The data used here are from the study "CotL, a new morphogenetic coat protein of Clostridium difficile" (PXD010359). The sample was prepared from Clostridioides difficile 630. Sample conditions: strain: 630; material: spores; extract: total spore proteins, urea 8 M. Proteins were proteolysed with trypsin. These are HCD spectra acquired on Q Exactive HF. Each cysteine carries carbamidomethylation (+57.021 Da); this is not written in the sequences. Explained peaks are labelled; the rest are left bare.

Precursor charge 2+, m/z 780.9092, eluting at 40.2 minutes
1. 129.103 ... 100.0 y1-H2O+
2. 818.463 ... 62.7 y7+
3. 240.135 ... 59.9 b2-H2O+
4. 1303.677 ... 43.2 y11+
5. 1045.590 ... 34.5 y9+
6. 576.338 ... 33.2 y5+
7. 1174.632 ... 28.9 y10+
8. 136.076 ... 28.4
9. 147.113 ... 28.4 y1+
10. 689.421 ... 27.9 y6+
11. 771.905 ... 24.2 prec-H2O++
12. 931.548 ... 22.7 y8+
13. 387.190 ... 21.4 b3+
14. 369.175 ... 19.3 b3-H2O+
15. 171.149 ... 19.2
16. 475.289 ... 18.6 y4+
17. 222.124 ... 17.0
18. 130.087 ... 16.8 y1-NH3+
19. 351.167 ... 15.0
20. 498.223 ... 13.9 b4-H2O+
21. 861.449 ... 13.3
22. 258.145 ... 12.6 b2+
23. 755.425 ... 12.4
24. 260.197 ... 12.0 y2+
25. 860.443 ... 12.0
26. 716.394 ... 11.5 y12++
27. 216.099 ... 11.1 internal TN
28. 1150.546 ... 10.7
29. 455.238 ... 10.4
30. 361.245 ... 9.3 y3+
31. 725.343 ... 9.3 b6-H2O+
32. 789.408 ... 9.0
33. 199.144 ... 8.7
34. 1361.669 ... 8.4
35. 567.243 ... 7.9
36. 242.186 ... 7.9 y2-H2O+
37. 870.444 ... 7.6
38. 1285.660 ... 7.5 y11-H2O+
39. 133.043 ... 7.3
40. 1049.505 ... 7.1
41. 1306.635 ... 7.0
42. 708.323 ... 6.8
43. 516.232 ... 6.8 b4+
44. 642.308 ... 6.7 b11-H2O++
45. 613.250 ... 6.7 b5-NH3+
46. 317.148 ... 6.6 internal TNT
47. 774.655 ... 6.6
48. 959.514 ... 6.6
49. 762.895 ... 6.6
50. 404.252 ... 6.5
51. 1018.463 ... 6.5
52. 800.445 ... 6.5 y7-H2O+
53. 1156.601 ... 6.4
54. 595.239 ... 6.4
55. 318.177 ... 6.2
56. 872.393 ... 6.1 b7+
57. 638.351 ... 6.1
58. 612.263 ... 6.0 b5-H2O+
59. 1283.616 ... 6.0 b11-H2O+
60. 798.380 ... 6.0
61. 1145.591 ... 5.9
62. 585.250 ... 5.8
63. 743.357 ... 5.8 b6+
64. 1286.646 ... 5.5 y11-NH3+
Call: EKEENIEITNTIK 99%
Modifications: none; Elemental formula: C66H113N17O26; Calculated mass: 1559.8043 Da; Precursor error: -0.3 ppm; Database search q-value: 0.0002; Protein match: Calycin-like domain-containing protein (CD630_35610, Q181G2); Residues: 42-54; Taxon: Clostridioides difficile; Measured neutral mass: 1559.804 Da; Residues the ladder does not order: none